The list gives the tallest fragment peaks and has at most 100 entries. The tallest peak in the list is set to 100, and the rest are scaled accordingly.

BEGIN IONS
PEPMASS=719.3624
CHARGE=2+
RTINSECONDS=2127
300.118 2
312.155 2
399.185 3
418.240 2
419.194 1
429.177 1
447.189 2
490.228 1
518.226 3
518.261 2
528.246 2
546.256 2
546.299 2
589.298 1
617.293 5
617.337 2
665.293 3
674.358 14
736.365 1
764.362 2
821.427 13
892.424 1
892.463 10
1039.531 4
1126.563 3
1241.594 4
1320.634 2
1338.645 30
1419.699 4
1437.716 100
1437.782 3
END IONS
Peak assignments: 1437.716 [parent], 1338.645 [y13], 674.358 [y7], 821.427 [y8], 892.463 [y9], 617.293 [b6], 1241.594 [y12], 1039.531 [y10], 518.226 [PDSFA internal], 1126.563 [y11], 399.185 [b4], 665.293 [PDSFAF internal], 546.256 [b5], 764.362 [b7], 1320.634 [y13-H2O], 617.337 [y6], 528.246 [b5-H2O], 518.261 [a5], 546.299 [y5], 312.155 [b3], 447.189 [PDSF internal], 300.118 [PDS internal], 418.240 [y4], 589.298 [a6], 892.424 [b9], 736.365 [a7]
Proposed sequence: VPDSFAFGAQSVGR (almost certain, 99%)
Elemental formula: C64H96N18O20
Precursor error: +3.8 ppm
Intensity explained: 95%
Bond coverage: 10 of 13
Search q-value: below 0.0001
Source protein: TonB-dependent outer membrane channel HutA (hutA, A0A0H3CA06)
Residues: 126-139
Species: Caulobacter vibrioides
Order taken from the database: S11-R14

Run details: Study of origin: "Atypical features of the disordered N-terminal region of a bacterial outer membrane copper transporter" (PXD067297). The sample was sourced from Caulobacter vibrioides NA1000. Conditions of this sample: strain: NA1000; medium: PYE. The proteins underwent trypsin digestion. MS/MS acquired on timsTOF Pro.